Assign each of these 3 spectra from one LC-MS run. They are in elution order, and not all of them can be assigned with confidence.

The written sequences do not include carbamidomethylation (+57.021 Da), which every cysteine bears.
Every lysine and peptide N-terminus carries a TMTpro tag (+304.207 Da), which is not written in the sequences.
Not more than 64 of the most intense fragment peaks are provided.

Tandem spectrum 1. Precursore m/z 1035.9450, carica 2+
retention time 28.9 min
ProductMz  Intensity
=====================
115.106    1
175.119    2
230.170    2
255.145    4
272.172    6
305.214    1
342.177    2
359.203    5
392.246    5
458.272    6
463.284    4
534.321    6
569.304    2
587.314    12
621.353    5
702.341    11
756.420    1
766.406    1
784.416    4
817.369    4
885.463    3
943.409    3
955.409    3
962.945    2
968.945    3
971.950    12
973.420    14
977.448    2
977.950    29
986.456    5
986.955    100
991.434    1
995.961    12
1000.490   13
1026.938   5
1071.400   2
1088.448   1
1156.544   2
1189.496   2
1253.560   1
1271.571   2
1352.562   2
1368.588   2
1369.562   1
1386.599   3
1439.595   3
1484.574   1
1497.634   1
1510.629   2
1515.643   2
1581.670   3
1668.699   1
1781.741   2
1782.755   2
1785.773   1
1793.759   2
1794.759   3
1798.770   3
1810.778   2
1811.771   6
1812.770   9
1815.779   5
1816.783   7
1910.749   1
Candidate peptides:
- SAASYTDSS(+79.97)DDEVSPR	tentative
- SAASYTDS(+79.97)SDDEVSPR	tentative
The fragments leave the site open.
Fragment assignments, assuming the first: 175.12 = y1+, 255.15 = y2-NH3+, 272.17 = y2+, 305.21 = intact tag, 342.18 = y3-NH3+, 359.20 = y3+, 392.25 = b1+, 458.27 = y4+, 463.28 = b2+, 534.32 = b3+, 569.30 = y5-H2O+, 587.31 = y5+, 621.35 = b4+, 702.34 = y6+, 756.42 = a5+, 766.41 = b5-H2O+, 784.42 = b5+, 817.37 = y7+, 885.46 = b6+, 973.42 = y9-H3PO4+, 986.96 = precursor-H3PO4++, 1000.49 = b7+, 1026.94 = precursor-H2O++, 1071.40 = y9+, 1088.45 = y10-H3PO4+, 1156.54 = b9-H3PO4+, 1189.50 = y11-H3PO4+, 1271.57 = b10-H3PO4+, 1352.56 = y12-H3PO4+, 1386.60 = b11-H3PO4+, 1439.60 = y13-H3PO4+, 1484.57 = b11+, 1510.63 = y14-H3PO4+, 1515.64 = b12-H3PO4+, 1581.67 = y15-H3PO4+

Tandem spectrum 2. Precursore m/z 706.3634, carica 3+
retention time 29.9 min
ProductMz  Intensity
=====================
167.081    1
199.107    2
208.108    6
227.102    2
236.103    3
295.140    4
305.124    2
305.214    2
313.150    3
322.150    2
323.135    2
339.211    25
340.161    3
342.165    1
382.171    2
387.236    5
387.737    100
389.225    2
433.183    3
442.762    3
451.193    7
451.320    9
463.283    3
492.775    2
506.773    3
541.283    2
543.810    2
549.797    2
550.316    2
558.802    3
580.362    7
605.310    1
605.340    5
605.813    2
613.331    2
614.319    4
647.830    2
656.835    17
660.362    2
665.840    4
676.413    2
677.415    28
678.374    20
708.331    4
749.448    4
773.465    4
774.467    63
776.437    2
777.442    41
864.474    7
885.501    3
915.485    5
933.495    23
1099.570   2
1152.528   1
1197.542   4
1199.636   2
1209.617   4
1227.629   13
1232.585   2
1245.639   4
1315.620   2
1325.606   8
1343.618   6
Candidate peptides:
- GTSQVSS(+79.97)PSQPPEK	firm
Fragment assignments: 199.11 = internal PE-CO, 227.10 = internal PE, 295.14 = internal PSQ-H2O, 305.21 = intact tag, 313.15 = internal PSQ, 339.21 = y3++, 387.74 = y4++, 442.76 = y5-H2O++, 451.32 = y1+, 463.28 = b2+, 543.81 = y7++, 550.32 = b3+, 580.36 = y2+, 660.36 = b4-H2O+, 677.42 = y3+, 678.37 = b4+, 749.45 = a5+, 774.47 = y4+, 777.44 = b5+, 864.47 = b6+, 885.50 = y5-NH3+, 933.50 = b7-H3PO4+, 1197.54 = b9-H2O+, 1245.64 = b10-H3PO4+, 1315.62 = a10+, 1325.61 = b10-H2O+, 1343.62 = b10+

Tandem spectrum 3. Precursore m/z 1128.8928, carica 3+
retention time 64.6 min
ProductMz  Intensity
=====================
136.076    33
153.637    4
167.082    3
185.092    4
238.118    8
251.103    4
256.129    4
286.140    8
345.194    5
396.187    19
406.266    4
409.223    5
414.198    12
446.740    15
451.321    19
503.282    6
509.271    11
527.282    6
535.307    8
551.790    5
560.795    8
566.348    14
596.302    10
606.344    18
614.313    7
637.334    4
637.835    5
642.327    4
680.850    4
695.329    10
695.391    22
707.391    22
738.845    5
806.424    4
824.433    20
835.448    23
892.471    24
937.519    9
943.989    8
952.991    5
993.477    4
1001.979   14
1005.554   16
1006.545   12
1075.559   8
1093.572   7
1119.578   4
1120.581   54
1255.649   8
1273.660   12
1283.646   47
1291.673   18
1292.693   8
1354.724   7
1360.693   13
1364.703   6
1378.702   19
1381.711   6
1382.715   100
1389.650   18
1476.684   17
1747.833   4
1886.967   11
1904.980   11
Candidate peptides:
- TEATQGLDYVPSAGTISPTSS(+79.97)LEEDK	good
- TEATQGLDYVPSAGTISPTS(+79.97)SLEEDK	speculative
The fragments leave the site open.
Fragment assignments, assuming the first: 136.08 = Y immonium, 167.08 = internal PS-H2O, 185.09 = internal PS, 238.12 = internal PSA-H2O, 256.13 = internal PSA, 286.14 = internal GLD, 406.27 = b1+, 414.20 = internal QGLD, 451.32 = y1+, 527.28 = internal PSAGTI, 535.31 = b2+, 566.35 = y2+, 606.34 = b3+, 695.33 = y9++, 695.39 = y3+, 707.39 = b4+, 738.85 = y10++, 806.42 = y4-H2O+, 824.43 = y4+, 835.45 = b5+, 892.47 = b6+, 937.52 = y5+, 952.99 = y16-H3PO4++, 993.48 = y16-NH3++, 1001.98 = y16++, 1005.55 = b7+, 1006.55 = y6-H3PO4+, 1093.57 = y7-H3PO4+, 1120.58 = b8+, 1255.65 = a9+, 1283.65 = b9+, 1291.67 = y9-H3PO4+, 1354.72 = a10+, 1364.70 = b10-H2O+, 1378.70 = y10-H3PO4+, 1382.72 = b10+, 1389.65 = y9+, 1476.68 = y10+, 1747.83 = y13+, 1904.98 = y16-H3PO4+

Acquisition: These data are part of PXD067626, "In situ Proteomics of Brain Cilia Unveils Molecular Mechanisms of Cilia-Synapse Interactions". Species sampled: Mus musculus. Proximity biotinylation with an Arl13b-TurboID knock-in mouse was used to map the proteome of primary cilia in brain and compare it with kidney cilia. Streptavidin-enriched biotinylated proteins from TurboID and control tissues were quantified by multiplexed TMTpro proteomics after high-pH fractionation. Conditions of this sample: extract: streptavidin-enriched biotinylated proteins. Cleavage enzyme: trypsin. Fragmentation was carried out by HCD.